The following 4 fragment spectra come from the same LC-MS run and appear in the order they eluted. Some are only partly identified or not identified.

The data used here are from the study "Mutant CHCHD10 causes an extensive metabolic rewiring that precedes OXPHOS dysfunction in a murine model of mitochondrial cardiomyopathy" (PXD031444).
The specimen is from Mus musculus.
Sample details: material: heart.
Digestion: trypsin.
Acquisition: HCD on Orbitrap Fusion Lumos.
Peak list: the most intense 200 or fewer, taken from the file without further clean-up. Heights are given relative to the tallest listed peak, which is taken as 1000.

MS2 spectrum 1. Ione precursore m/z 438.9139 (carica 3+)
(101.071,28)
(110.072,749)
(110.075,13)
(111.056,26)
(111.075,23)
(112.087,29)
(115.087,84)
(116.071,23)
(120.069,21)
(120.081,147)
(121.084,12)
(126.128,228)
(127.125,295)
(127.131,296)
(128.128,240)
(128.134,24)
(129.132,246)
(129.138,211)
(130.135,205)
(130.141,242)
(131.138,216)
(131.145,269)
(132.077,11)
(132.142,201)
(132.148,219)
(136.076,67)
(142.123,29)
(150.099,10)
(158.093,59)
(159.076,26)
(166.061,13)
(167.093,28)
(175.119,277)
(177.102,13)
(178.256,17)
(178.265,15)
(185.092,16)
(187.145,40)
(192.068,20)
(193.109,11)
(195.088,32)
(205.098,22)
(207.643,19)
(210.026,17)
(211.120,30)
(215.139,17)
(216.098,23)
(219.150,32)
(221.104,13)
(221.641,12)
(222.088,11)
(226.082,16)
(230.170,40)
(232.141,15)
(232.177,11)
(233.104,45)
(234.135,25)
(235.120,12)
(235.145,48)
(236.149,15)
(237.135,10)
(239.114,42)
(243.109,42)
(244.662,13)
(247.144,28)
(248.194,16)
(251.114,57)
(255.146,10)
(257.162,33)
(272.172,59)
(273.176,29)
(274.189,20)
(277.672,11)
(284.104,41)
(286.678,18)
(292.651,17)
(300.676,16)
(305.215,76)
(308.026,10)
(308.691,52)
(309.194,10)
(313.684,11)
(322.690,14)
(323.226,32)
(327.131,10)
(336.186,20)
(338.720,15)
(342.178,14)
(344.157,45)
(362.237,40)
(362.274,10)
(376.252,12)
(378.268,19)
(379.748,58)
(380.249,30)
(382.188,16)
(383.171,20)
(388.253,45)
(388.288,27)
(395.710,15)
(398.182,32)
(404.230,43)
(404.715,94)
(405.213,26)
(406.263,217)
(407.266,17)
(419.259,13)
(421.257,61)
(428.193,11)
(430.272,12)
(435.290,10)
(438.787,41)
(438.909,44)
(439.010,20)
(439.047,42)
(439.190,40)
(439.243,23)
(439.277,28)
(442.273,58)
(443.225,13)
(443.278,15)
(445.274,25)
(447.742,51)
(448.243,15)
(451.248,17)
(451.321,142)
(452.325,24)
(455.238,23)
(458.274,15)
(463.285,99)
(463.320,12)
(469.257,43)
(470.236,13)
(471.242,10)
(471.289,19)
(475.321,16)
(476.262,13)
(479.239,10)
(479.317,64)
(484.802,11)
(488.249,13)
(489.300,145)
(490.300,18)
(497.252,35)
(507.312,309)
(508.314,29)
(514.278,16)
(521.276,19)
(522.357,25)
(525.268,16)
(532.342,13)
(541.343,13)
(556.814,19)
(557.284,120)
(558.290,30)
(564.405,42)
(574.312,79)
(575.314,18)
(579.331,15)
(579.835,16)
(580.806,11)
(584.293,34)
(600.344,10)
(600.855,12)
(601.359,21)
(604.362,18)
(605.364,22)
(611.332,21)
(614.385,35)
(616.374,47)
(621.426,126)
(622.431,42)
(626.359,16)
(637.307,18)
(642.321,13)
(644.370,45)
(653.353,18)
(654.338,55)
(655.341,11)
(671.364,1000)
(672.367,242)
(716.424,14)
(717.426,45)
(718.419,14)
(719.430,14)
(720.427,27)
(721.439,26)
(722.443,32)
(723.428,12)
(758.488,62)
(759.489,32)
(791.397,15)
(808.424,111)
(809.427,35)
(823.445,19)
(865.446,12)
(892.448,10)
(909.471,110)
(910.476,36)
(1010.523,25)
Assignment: (+304.21)-TTHPH(+15.99)FVR, 75%
Peak labels:
| m/z | ion |
|---|---|
| 110.072 | imm. H |
| 111.075 | imm. H 13C |
| 112.087 | imm. R-NH3 |
| 120.081 | imm. F |
| 121.084 | imm. F 13C |
| 126.128 | reporter ion |
| 127.125 | reporter ion |
| 127.131 | reporter ion |
| 128.128 | reporter ion |
| 128.134 | reporter ion |
| 129.132 | reporter ion |
| 129.138 | reporter ion |
| 130.135 | reporter ion |
| 130.141 | reporter ion |
| 131.138 | reporter ion |
| 131.145 | reporter ion |
| 132.142 | reporter ion |
| 132.148 | reporter ion |
| 158.093 | y1-NH3 |
| 175.119 | y1 |
| 211.120 | int. TH-CO |
| 219.150 | int. FV-CO |
| 221.104 | int. TH-H2O |
| 235.120 | int. HP |
| 239.114 | int. TH |
| 247.144 | int. FV |
| 251.114 | int. PH(+15.99) |
| 257.162 | y2-NH3 |
| 274.189 | y2 |
| 305.215 | tag ion |
| 313.684 | b3-H2O²⁺ |
| 322.690 | b3²⁺ |
| 336.186 | y5²⁺ |
| 378.268 | a1 |
| 398.182 | int. PH(+15.99)F |
| 404.230 | y3-NH3 |
| 404.715 | y6²⁺ |
| 405.213 | y6²⁺ 13C |
| 406.263 | b1 |
| 407.266 | b1 13C |
| 421.257 | y3 |
| 447.742 | b5²⁺ |
| 448.243 | b5²⁺ 13C |
| 455.238 | y7²⁺ |
| 479.317 | a2 |
| 489.300 | b2-H2O |
| 490.300 | b2-H2O 13C |
| 497.252 | int. PH(+15.99)FV |
| 507.312 | b2 |
| 508.314 | b2 13C |
| 521.276 | b6²⁺ |
| 557.284 | y4-NH3 |
| 558.290 | y4-NH3 13C |
| 574.312 | y4 |
| 575.314 | y4 13C |
| 616.374 | a3 |
| 626.359 | b3-H2O |
| 644.370 | b3 |
| 654.338 | y5-NH3 |
| 655.341 | y5-NH3 13C |
| 671.364 | y5 |
| 672.367 | y5 13C |
| 791.397 | y6-NH3 |
| 808.424 | y6 |
| 809.427 | y6 13C |
| 892.448 | y7-NH3 |
| 909.471 | y7 |
| 910.476 | y7 13C |

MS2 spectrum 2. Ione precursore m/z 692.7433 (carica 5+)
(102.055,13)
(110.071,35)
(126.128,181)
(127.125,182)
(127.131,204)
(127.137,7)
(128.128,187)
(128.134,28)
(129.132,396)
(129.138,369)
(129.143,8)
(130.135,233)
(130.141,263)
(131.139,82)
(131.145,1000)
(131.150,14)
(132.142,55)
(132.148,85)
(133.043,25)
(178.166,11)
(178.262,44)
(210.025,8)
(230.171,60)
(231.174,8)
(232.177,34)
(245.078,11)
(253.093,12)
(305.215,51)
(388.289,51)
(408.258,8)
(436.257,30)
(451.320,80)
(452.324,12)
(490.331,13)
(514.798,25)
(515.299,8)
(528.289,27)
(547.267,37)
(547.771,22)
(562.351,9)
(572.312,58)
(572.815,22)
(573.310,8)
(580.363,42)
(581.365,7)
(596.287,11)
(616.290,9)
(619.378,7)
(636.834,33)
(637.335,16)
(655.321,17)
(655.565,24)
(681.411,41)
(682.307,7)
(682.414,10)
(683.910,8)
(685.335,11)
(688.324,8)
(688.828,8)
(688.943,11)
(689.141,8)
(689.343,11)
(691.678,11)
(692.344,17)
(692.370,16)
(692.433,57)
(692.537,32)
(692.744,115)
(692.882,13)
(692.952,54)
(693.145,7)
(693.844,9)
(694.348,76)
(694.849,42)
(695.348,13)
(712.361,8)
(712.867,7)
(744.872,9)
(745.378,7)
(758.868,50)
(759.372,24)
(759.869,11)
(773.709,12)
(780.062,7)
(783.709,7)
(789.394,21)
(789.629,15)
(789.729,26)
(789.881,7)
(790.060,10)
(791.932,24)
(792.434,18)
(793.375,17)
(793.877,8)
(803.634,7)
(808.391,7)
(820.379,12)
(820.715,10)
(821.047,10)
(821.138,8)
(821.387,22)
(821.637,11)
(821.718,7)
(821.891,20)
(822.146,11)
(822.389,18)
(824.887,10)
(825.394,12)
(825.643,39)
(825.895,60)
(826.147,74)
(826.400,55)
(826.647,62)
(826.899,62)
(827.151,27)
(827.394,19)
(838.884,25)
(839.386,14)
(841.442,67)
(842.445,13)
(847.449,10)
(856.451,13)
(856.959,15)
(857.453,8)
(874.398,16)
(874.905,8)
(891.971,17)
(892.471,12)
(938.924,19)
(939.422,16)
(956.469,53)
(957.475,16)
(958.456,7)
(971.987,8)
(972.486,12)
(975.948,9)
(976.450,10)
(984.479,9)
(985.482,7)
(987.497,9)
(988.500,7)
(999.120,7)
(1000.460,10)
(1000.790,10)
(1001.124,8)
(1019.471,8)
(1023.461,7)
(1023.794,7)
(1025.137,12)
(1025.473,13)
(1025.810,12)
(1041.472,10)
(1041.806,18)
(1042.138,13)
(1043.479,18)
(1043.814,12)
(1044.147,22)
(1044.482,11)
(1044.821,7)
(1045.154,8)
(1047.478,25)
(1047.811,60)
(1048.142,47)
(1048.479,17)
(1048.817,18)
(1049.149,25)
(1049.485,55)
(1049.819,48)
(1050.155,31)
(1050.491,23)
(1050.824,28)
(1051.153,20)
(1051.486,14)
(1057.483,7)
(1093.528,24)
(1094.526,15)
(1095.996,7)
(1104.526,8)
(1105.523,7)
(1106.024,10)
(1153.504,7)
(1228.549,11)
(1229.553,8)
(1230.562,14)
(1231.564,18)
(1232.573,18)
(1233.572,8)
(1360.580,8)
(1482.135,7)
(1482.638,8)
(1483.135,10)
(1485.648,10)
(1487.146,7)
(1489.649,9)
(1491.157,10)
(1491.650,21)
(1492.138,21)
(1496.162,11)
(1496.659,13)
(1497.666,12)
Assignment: (+304.21)-MC(+57.02)K(+304.21)DEDEC(+57.02)AEGK(+304.21)HDC(+57.02)TEK(+304.21) at M+1, 99%
Peak labels:
| m/z | ion |
|---|---|
| 102.055 | imm. E |
| 110.071 | imm. H |
| 126.128 | reporter ion |
| 127.125 | reporter ion |
| 127.131 | reporter ion |
| 127.137 | reporter ion |
| 128.128 | reporter ion |
| 128.134 | reporter ion |
| 129.132 | reporter ion |
| 129.138 | reporter ion |
| 129.143 | reporter ion |
| 130.135 | reporter ion |
| 130.141 | reporter ion |
| 131.139 | reporter ion |
| 131.145 | reporter ion |
| 131.150 | reporter ion |
| 132.142 | reporter ion |
| 132.148 | reporter ion |
| 133.043 | imm. C(cam) |
| 245.078 | int. DE |
| 253.093 | int. HD |
| 305.215 | tag ion |
| 408.258 | a1 |
| 436.257 | b1 |
| 451.320 | y1 |
| 452.324 | y1 13C |
| 490.331 | int. GK(+304.21) |
| 514.798 | b3²⁺ |
| 515.299 | b3²⁺ 13C |
| 528.289 | y8³⁺ |
| 547.267 | y6²⁺ |
| 547.771 | y6²⁺ 13C |
| 562.351 | y2-H2O |
| 572.312 | b4²⁺ |
| 572.815 | b4²⁺ 13C |
| 580.363 | y2 |
| 581.365 | y2 13C |
| 596.287 | b2 |
| 619.378 | int. EGK(+304.21) |
| 636.834 | b5²⁺ |
| 637.335 | b5²⁺ 13C |
| 681.411 | y3 |
| 682.414 | y3 13C |
| 685.335 | b6-H2O²⁺ |
| 688.943 | prec-H2O⁵⁺ |
| 689.141 | prec-NH3⁵⁺ |
| 689.343 | prec-NH3⁵⁺ 13C |
| 694.348 | b6²⁺ |
| 694.849 | b6²⁺ 13C |
| 695.348 | b6²⁺ 13C2 |
| 758.868 | b7²⁺ |
| 759.372 | b7²⁺ 13C |
| 759.869 | b7²⁺ 13C2 |
| 789.394 | b12³⁺ |
| 789.729 | b12³⁺ 13C |
| 790.060 | b12³⁺ 13C2 |
| 791.932 | y8²⁺ |
| 792.434 | y8²⁺ 13C |
| 838.884 | b8²⁺ |
| 839.386 | b8²⁺ 13C |
| 841.442 | y4 |
| 842.445 | y4 13C |
| 847.449 | y9-H2O²⁺ |
| 856.451 | y9²⁺ |
| 856.959 | y9²⁺ 13C |
| 857.453 | y9²⁺ 13C2 |
| 874.398 | b9²⁺ |
| 874.905 | b9²⁺ 13C |
| 891.971 | y10²⁺ |
| 892.471 | y10²⁺ 13C |
| 938.924 | b10²⁺ |
| 939.422 | b10²⁺ 13C |
| 956.469 | y5 |
| 957.475 | y5 13C |
| 971.987 | y11²⁺ |
| 972.486 | y11²⁺ 13C |
| 1093.528 | y6 |
| 1094.526 | y6 13C |

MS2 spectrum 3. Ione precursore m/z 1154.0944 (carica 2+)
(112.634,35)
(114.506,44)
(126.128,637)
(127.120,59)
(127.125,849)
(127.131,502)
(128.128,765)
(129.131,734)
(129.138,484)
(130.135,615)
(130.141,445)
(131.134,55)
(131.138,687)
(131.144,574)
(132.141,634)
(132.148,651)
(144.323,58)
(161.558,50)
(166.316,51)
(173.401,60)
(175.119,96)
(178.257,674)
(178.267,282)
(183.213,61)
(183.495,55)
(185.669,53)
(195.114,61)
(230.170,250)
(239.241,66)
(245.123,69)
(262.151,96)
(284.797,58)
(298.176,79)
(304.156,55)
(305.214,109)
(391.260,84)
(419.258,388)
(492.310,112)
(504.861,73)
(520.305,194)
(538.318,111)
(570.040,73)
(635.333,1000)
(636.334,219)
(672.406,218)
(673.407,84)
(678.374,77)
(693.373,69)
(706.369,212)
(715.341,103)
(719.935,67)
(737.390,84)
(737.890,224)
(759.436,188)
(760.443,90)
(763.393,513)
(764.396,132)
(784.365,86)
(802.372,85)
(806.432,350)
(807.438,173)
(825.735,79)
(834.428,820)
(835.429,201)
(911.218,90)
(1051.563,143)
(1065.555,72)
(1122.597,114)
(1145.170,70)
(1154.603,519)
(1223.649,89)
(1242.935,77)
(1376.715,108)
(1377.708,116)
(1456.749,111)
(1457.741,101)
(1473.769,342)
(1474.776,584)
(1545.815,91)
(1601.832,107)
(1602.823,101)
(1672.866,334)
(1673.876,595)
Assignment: (+304.21)-NTN(+0.98)AGAPPGTAYQSPLSLSR, 90%
Peak labels:
| m/z | ion |
|---|---|
| 126.128 | reporter ion |
| 127.120 | reporter ion |
| 127.125 | reporter ion |
| 127.131 | reporter ion |
| 128.128 | reporter ion |
| 129.131 | reporter ion |
| 129.138 | reporter ion |
| 130.135 | reporter ion |
| 130.141 | reporter ion |
| 131.134 | reporter ion |
| 131.138 | reporter ion |
| 131.144 | reporter ion |
| 132.141 | reporter ion |
| 132.148 | reporter ion |
| 175.119 | y1 |
| 195.114 | int. PP |
| 245.123 | y2-NH3 |
| 262.151 | y2 |
| 298.176 | int. SPL |
| 305.214 | tag ion |
| 391.260 | a1 |
| 419.258 | b1 |
| 492.310 | a2 |
| 520.305 | b2 |
| 635.333 | b3 |
| 636.334 | b3 13C |
| 672.406 | y6 |
| 673.407 | y6 13C |
| 678.374 | a4 |
| 706.369 | b4 |
| 737.390 | y14²⁺ |
| 759.436 | y7 |
| 760.443 | y7 13C |
| 763.393 | b5 |
| 764.396 | b5 13C |
| 806.432 | a6 |
| 807.438 | a6 13C |
| 834.428 | b6 |
| 835.429 | b6 13C |
| 1376.715 | y13 |
| 1377.708 | y13 13C |
| 1456.749 | y14-NH3 |
| 1457.741 | y14-NH3 13C |
| 1473.769 | y14 |
| 1474.776 | y14 13C |
| 1601.832 | y16 |
| 1602.823 | y16 13C |
| 1672.866 | y17 |
| 1673.876 | y17 13C |

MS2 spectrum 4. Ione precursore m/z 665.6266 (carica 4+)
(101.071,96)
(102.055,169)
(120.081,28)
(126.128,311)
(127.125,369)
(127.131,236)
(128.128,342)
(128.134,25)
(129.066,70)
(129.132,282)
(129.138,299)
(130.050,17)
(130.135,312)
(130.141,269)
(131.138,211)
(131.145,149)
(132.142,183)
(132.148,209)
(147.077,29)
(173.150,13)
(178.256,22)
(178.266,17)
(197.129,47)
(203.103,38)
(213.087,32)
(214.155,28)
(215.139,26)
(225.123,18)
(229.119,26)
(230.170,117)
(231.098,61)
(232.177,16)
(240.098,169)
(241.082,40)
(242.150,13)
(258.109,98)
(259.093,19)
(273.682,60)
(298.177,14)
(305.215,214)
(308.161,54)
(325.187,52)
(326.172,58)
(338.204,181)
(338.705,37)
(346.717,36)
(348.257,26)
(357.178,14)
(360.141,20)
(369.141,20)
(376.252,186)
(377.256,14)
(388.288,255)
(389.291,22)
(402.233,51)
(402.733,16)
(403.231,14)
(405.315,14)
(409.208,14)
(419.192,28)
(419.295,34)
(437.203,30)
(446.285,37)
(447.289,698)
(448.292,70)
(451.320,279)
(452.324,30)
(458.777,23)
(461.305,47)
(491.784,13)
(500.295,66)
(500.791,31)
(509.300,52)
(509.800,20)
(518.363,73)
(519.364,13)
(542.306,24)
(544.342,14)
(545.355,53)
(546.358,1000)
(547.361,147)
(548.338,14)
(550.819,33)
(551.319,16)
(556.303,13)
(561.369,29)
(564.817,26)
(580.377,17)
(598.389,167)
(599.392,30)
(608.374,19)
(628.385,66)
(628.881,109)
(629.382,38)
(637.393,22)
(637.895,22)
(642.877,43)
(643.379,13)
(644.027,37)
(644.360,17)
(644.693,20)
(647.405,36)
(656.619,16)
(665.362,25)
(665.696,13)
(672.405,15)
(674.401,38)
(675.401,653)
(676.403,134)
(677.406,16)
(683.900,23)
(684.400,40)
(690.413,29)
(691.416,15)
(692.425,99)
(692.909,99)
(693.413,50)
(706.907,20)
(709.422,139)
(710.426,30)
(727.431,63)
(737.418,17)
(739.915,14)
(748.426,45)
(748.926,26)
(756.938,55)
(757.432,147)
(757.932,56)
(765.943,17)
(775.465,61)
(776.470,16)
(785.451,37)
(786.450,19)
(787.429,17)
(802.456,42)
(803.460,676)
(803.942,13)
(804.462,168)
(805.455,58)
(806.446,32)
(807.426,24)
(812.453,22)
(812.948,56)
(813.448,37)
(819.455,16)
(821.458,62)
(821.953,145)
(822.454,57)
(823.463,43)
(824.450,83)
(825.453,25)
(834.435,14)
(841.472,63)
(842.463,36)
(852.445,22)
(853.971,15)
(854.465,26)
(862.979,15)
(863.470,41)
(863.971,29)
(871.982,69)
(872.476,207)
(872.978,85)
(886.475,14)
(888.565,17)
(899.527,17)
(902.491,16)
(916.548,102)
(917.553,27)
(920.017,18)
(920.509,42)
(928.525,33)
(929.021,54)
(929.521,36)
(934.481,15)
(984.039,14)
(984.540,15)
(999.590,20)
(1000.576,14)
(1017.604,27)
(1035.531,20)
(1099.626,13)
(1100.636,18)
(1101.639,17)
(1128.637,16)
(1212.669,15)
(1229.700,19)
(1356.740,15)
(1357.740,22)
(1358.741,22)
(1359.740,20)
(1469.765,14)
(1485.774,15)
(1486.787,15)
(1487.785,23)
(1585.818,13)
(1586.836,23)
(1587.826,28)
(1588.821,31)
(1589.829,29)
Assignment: no confident match